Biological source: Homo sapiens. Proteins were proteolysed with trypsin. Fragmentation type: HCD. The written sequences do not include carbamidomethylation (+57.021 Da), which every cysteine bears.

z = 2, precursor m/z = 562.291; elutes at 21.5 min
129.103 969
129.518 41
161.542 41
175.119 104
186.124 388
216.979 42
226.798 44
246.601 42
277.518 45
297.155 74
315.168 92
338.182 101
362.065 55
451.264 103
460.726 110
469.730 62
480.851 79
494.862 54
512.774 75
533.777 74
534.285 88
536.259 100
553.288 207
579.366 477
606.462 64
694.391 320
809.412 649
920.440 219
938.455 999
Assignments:
175.119  y1
186.124  b2
297.155  b3-18
315.168  b3
338.182  y2
451.264  y3
460.726  y7-18^2
469.730  y7^2
533.777  y8^2
553.288  precursor-18^2
579.366  y4
694.391  y5
809.412  y6
920.440  y7-18
938.455  y7
Peptide call: GKEDDKIYR
P(correct): 99%
PTMs: none | Calculated mass: 1122.5669 Da | Backbone bonds with an ion: 8 of 8 | Order not shown by the fragments: none